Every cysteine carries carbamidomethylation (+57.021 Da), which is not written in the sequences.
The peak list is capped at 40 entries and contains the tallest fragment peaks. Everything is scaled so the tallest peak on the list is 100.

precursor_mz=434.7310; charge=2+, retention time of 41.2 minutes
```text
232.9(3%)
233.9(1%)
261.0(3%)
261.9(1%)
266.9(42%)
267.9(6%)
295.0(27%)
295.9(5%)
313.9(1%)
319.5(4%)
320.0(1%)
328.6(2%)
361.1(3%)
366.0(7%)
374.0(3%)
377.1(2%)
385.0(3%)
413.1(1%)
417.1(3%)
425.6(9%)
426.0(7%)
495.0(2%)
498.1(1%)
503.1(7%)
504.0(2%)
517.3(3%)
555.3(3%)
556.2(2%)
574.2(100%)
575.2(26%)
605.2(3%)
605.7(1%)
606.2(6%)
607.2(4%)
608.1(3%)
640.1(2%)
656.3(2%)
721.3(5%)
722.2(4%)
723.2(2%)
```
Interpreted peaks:
- 261.0: y2
- 374.0: y3
- 503.1: y4
- 574.2: y5
- 721.3: y6
- 361.1: y6^2+
- 295.0: b2
- 366.0: b3
- 495.0: b4
- 722.2: b6
- 266.9: a2
- 425.6: precursor-H2O^2+
- 504.0: y4 M+1
- 575.2: y5 M+1
- 723.2: b6 M+1
Leading candidate: FFAELNK - near certain, 99%
Modifications: none; Formula: C42H61N9O11; Monoisotopic mass: 867.4491 Da; Precursor error: -1.8 ppm; Explained intensity: 77%; Bond coverage: 6 of 6; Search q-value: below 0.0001; Neutral mass: 867.447 Da; Residues whose order the peaks leave open: none

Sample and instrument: Sample: Rhizobium cf. leguminosarum. Conditions of this sample: material: whole cell lysate; treatment: sulfoquinovose. Proteolytic enzyme: trypsin. MS2 spectra: CID, acquired on LTQ Orbitrap Elite. MS2 resolution: low (0.5 m/z tolerance).